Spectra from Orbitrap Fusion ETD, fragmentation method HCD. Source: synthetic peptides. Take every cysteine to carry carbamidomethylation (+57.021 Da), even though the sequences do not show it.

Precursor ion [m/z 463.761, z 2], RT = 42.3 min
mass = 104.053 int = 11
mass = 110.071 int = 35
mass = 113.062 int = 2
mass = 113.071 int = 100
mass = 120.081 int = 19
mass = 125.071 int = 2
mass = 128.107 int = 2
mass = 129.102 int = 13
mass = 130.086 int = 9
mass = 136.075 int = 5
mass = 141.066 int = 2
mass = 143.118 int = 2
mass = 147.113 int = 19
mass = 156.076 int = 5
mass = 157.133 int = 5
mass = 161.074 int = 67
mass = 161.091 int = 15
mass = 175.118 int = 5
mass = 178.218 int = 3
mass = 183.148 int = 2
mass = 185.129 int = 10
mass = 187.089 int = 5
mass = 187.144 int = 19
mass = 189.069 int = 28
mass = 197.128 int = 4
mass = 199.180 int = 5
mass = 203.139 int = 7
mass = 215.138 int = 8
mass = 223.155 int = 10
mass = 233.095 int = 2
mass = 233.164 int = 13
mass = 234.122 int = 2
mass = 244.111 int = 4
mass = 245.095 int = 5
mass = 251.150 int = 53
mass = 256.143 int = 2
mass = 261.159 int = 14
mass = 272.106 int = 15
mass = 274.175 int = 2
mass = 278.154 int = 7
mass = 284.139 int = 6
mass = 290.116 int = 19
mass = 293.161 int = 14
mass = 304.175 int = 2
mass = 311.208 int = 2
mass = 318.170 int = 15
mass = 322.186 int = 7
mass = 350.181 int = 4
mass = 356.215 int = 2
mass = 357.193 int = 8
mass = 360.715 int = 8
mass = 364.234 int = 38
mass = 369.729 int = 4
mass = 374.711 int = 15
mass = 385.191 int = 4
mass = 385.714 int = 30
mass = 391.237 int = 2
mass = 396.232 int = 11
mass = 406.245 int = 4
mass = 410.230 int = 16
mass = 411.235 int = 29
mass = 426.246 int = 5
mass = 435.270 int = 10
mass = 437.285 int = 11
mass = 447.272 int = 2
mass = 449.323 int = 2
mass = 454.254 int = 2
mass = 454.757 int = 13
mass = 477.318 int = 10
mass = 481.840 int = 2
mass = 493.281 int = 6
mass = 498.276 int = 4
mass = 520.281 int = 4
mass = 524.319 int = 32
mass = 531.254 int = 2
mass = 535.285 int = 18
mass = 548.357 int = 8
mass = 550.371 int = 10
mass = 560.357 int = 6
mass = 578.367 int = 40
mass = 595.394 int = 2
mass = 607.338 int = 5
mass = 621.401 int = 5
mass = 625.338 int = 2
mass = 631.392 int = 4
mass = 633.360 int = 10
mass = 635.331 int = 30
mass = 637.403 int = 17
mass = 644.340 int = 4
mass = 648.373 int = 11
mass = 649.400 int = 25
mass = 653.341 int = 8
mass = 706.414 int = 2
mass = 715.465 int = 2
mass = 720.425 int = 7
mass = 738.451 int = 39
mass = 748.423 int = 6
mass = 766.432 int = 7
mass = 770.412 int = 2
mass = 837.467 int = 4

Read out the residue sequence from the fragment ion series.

The neutral mass is 925.507 Da for the 2+ precursor at m/z 463.761.

The y ions, taken from the C-terminus, build up from water plus a proton (19.018):
y2 161.091: +142.073 = maybe A + A
y3 274.175: +113.084 = L/I
y4 411.235: +137.060 = H
y5 524.319: +113.084 = L/I
y6 637.403: +113.084 = L/I
y7 738.451: +101.048 = T
End of the y ladder to MH+: 188.06 = tentatively G + M, or S + T, order unknown

Take a proton (1.007) as the start and read the b series from the N-terminus:
b2 189.069: +188.062 = tentatively G + M, or S + T, order unknown
b3 290.116: +101.047 = T
b? 653.341: +363.225 = a stretch that the mass alone does not identify
b? 766.432: +113.091 = L/I
b? 837.467: +71.035 = A
MH+ minus water minus the last b ion: 71.04 = A

Putting the steps together: [188.062 Da]TLLHLAA. This is not a full sequence. L stands for leucine or isoleucine, which have the same mass.

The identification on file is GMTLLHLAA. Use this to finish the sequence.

GM weighs 188.062, for the gap of 188.062.
The whole peptide comes to 925.506 Da, against 925.507 measured.

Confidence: 99%
Matched peaks:
161.091 → y2
274.175 → y3
411.235 → y4
524.319 → y5
637.403 → y6
738.451 → y7
369.729 → y7^2
189.069 → b2
290.116 → b3
653.341 → b6
766.432 → b7
837.467 → b8
426.246 → y8-H2O^2
272.106 → b3-H2O
385.191 → b4-H2O
498.276 → b5-H2O
635.331 → b6-H2O
318.170 → b6-H2O^2
748.423 → b7-H2O
374.711 → b7-H2O^2
410.230 → b8-H2O^2
161.074 → a2
454.757 → precursor-H2O^2
322.186 → internal HLA
364.234 → internal LLH
435.270 → internal LHLA
477.318 → internal LLHL
104.053 → imm(M)
110.071 → imm(H)